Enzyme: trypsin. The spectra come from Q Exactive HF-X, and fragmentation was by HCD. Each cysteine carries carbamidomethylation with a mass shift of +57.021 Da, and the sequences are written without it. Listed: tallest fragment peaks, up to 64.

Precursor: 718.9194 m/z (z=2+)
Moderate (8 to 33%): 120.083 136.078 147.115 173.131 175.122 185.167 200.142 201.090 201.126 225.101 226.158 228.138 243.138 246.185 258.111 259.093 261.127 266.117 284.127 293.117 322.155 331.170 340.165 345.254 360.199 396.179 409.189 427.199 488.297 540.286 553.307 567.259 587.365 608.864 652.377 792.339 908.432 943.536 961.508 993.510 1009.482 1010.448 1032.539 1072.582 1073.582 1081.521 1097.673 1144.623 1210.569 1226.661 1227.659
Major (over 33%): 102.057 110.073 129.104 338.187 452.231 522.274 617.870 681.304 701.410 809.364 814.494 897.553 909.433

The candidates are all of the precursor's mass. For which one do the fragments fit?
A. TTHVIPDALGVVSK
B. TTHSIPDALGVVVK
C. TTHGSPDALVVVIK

Answer: B

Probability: 99%
Matched peaks: y(9) (897.553), y(1)-H2O (129.104), b(5)-H2O (522.274), y(12)^2 (617.870), imm. H (110.073), b(4) (427.199), b(4)-H2O (409.189), y(11) (1097.673), b(3) (340.165), y(1) (147.115), b(5) (540.286), y(12)-H2O^2 (608.864), y(2) (246.185), b(3)-H2O (322.155), int. PDA (284.127), y(3) (345.254), int. PDALGV (553.307), b(10) (993.510)
Looks chimeric with: KPYVVNIEEATVQNDNYR [z=3] - y(1) (175.122), b(2) (226.158), y(2) (338.187), y(3) (452.231), b(4) (488.297), y(4) (567.259), b(5) (587.365), y(5) (681.304), b(6) (701.410), y(6) (809.364), b(7) (814.494), y(7) (908.432), b(8) (943.536), y(8) (1009.482), b(9) (1072.582)